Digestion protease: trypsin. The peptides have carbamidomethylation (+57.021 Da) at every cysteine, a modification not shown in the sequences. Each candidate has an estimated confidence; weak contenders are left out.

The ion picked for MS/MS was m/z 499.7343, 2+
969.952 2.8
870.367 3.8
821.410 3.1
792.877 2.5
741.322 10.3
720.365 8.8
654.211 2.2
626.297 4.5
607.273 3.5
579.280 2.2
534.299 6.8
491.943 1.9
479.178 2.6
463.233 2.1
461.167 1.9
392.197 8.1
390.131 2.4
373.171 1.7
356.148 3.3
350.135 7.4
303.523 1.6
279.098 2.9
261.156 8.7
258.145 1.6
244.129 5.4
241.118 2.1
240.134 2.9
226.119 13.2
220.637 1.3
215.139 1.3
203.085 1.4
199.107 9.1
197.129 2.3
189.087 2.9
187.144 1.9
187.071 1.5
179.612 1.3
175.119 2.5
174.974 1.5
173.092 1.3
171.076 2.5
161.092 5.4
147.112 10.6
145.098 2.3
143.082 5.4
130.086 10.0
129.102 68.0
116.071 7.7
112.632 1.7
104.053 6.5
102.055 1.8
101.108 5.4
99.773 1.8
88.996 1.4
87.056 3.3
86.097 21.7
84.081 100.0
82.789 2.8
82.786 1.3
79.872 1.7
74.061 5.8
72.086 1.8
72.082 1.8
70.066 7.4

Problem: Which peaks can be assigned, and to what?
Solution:
imm(K-17) 84.081
y1-18 129.102
y1 147.112
y6 741.322
y1-17 130.086
y2 261.156
y3 392.197
int DYA 350.135
imm(M) 104.053
y2-17 244.129
a1 101.108
y5 626.297
y7 870.367
b5 607.273
b3-17 356.148
imm(N) 87.056
b2-18 240.134
int EDYA 479.178
a5 579.280
b2-17 241.118
y4 463.233
imm(E) 102.055
b3 373.171
b2 258.145

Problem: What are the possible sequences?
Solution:
- KEDYAMNK [almost certain, 99%]